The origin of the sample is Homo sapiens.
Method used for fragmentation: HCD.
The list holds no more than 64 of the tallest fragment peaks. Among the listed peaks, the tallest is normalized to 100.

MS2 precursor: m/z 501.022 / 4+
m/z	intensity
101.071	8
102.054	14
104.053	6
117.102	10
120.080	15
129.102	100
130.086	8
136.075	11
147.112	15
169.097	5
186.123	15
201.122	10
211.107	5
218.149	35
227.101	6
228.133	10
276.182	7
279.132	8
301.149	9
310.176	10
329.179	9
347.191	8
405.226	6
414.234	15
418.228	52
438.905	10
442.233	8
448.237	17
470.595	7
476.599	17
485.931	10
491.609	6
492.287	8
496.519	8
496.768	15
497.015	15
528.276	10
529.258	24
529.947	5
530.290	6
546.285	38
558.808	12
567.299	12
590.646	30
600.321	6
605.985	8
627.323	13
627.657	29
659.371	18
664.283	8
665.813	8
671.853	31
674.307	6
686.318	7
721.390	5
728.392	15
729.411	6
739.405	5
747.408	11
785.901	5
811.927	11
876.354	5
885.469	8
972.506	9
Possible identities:
  GKDLMEKVKSPELQAEAK (99%)
Modified residues: none | Chemical formula: C86H149N23O29S | Cleavages seen: 11 of 17 | Organism: Homo sapiens | Order taken from the database: G1-K2, M5-S10
Annotated peaks: 101.07 (imm(Q)), 102.05 (imm(E)), 104.05 (imm(M)), 129.10 (y1-H2O), 130.09 (y1-NH3), 147.11 (y1), 169.10 (b2-NH3), 186.12 (b2), 201.12 (y2-NH3), 218.15 (y2), 227.10 (internal PE), 301.15 (b3), 329.18 (y3-H2O), 347.19 (y3), 405.23 (b11^3), 414.23 (b4), 418.23 (y4), 442.23 (b8-H2O^2), 448.24 (b12^3), 485.93 (b13^3), 496.52 (precursor-H2O^4), 496.77 (precursor-NH3^4), 497.02 (precursor-NH3^4 iso1), 528.28 (y5-H2O), 529.26 (y5-NH3), 529.95 (y14^3), 546.29 (y5), 558.81 (b10^2), 605.99 (y16^3), 659.37 (y6), 671.85 (b12^2), 728.39 (b13^2), 785.90 (y14-NH3^2), 885.47 (y8)